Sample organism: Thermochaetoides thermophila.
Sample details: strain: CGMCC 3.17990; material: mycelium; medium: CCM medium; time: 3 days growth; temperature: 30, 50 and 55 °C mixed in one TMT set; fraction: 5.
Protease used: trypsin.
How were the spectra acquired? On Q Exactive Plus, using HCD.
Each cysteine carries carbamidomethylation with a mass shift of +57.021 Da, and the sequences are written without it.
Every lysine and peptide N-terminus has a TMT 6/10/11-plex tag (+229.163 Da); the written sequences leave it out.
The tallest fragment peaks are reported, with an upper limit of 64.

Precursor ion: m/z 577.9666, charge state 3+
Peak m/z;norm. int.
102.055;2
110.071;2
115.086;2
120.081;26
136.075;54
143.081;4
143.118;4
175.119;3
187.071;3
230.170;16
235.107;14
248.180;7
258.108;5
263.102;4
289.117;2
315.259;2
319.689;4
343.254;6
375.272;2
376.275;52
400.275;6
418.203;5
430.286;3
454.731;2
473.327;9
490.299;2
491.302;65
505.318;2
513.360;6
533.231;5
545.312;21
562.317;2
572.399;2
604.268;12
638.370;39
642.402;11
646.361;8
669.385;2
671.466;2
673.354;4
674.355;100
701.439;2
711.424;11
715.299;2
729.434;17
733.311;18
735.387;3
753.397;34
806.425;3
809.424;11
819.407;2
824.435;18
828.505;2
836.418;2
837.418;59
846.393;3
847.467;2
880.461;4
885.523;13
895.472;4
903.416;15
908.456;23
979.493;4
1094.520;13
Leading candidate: ISDEYAADFN(deam)K (confidence 0.99)
Modified residues: deamidation on N10; Calculated mass: 1730.8769 Da; Error: +0.6 ppm; Intensity explained: 77%; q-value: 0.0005; Protein: Mitochondrial heat shock protein 60-like protein (CTHT_0006080, G0RYB3)
Explained peaks: y1+ = 376.275, y2+ = 491.302, y3+ = 638.370, y3++ = 319.689, y4+ = 753.397, y5+ = 824.435, y6+ = 895.472, b1+ = 343.254, b2+ = 430.286, b3+ = 545.312, b4+ = 674.355, b5+ = 837.418, b6+ = 908.456, b7+ = 979.493, b8+ = 1094.520, y4-H2O+ = 735.387, y5-H2O+ = 806.425, b5-H2O+ = 819.407, a1+ = 315.259, a4+ = 646.361, a5+ = 809.424, a6+ = 880.461, internal AA-CO = 115.086, internal AA = 143.081, internal AD = 187.071, internal YA = 235.107, internal AAD = 258.108, internal DF = 263.102, immonium E = 102.055, immonium F = 120.081, immonium Y = 136.075, tag ion = 230.170